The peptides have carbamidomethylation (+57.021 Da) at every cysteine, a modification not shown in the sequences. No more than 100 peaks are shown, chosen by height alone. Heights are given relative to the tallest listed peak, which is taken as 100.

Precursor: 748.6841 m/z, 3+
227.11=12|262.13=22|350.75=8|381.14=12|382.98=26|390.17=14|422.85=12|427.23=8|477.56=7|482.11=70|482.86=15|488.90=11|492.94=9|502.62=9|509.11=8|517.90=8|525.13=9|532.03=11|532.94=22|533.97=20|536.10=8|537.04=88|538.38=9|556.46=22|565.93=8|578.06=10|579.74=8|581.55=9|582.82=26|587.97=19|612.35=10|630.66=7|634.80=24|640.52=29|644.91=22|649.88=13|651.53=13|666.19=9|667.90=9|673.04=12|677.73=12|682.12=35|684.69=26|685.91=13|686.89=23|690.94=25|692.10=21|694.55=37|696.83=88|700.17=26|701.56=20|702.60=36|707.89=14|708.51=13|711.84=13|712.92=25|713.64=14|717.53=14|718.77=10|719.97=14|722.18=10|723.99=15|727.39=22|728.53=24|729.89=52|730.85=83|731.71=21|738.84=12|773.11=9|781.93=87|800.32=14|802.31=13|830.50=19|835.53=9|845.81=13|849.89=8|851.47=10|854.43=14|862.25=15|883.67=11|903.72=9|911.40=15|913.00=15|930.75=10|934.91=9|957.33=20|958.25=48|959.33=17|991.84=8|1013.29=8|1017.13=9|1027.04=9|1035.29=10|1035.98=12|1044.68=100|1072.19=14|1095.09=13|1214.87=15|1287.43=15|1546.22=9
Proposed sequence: GVPDDVVAGFDTLEEYFQSR
Confidence in the match: near certain
Modified residues: none
Molecular formula: C100H146N24O35
Calculated mass: 2243.0382 Da
Error: -3.5 ppm
Intensity explained: 28%
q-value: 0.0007
Measured neutral mass: 2243.030 Da
Fragment ions:
m/z 1044.68: y(18)^2+
m/z 537.04: y(4)
m/z 781.93: y(13)^2+
m/z 958.25: y(7)
m/z 682.12: b(7)
m/z 700.17: y(5)
m/z 262.13: y(2)
m/z 957.33: b(10)
m/z 959.33: y(7) M+1
m/z 1287.43: y(10)
m/z 854.43: b(16)^2+
m/z 1072.19: b(11)
m/z 390.17: y(3)
m/z 717.53: y(11)^2+
m/z 1035.29: b(19)^2+ or y(18)-H2O^2+
m/z 350.75: y(5)^2+
m/z 991.84: b(18)^2+
m/z 565.93: b(6)-NH3

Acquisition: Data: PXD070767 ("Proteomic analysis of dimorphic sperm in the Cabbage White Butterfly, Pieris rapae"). The sample comes from Pieris rapae rapae. The sample: health: wild-caught adult male. Digestion protease: trypsin. Acquisition: CID on Orbitrap Fusion Lumos. Low-resolution MS/MS; allow 0.5 m/z on fragment masses.